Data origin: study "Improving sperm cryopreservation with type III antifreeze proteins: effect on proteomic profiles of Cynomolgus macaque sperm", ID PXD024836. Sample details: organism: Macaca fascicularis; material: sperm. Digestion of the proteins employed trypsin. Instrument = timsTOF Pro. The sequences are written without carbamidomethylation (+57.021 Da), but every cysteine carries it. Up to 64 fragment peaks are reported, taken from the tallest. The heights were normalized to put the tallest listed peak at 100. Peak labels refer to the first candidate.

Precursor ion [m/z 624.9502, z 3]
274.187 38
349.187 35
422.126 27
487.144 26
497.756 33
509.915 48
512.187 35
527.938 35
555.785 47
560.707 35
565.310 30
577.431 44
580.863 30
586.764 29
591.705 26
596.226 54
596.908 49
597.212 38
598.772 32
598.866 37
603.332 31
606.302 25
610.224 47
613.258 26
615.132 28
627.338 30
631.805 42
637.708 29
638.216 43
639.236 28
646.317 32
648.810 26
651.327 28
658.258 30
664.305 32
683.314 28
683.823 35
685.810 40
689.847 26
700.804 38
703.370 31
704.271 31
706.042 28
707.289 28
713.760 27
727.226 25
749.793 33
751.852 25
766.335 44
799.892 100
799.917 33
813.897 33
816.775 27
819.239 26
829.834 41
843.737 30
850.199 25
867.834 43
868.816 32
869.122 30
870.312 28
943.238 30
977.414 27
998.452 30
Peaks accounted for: 606.302 y6+; 766.335 y7+; 799.892 y15++; 685.810 y13-H2O++; 977.414 b9-NH3+
Proposed peptide: NCPLDVSHAICSIGDSK - 0.60
Precursor neutral mass: 1871.829 Da